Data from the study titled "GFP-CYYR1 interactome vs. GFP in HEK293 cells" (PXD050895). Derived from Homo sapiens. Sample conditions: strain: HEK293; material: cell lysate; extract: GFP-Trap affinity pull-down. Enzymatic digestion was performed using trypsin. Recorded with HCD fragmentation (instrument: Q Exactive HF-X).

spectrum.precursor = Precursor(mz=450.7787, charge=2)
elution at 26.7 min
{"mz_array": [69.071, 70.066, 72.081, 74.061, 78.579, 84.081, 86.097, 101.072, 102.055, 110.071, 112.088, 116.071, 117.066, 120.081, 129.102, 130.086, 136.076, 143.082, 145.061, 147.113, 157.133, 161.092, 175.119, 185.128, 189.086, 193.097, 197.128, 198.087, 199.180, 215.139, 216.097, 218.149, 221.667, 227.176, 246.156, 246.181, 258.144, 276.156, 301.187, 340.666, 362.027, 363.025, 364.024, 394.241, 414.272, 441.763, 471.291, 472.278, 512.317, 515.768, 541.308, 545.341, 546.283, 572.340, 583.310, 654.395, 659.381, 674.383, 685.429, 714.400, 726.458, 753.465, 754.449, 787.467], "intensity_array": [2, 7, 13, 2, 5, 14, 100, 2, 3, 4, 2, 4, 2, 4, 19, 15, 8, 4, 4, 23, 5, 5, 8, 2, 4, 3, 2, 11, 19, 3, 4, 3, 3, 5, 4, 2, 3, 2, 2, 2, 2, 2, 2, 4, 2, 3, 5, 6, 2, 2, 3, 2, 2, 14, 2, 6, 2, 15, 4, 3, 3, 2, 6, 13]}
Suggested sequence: ILERLEK
Match probability: 0.95
Other possibilities: n/a
Precursor mass error: -1.3 ppm | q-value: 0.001 | Measured neutral mass: 899.543 Da
Ions assigned:
- 147.113: y1
- 276.156: y2
- 545.341: y4
- 674.383: y5
- 787.467: y6
- 394.241: y6++
- 227.176: b2
- 512.317: b4
- 754.449: b6
- 129.102: y1-H2O
- 130.086: y1-NH3
- 258.144: y2-H2O
- 199.180: a2
- 84.081: imm(K-NH3)
- 86.097: imm(L/I)
- 102.055: imm(E)
- 112.088: imm(R-NH3)
Probably mixed in: GSAITGPVAK/2 at m/z 450.76, with b2 145.061, b3 216.097, y2 218.149, y4 414.272, y5 471.291, y6 572.340, y7 685.429